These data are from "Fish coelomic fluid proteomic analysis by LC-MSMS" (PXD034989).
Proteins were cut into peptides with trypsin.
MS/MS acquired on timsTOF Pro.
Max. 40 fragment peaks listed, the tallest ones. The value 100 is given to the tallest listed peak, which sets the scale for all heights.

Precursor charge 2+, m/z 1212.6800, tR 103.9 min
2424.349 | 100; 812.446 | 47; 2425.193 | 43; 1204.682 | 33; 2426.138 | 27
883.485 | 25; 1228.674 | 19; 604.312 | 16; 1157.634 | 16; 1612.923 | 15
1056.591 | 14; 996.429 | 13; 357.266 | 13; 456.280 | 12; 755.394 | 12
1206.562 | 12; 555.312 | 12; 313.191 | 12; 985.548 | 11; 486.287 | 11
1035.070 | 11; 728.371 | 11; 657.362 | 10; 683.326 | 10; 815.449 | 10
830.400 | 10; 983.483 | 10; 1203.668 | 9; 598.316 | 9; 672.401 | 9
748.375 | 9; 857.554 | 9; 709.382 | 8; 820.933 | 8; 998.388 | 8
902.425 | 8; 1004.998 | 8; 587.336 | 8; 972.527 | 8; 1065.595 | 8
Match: TALLDAAGVASLLATAEAVVTEIPK 0.90
Modifications: none
Formula: C108H186N26O36
Theoretical neutral mass: 2423.3523 Da
Precursor error: -2.8 ppm
Intensity explained: 44%
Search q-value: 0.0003
Residues the ladder does not order: T1-V9, S11-L13, E17-V20, E22-K25
Annotation: y4 (486.287), y5 (587.336), b9 (812.446), b10 (883.485), y9 (985.548), y10 (1056.591), b12-H2O (1065.595), y11 (1157.634), parent-H2O++ (1203.668), y12 (1228.674), y16 (1612.923), parent (2424.349)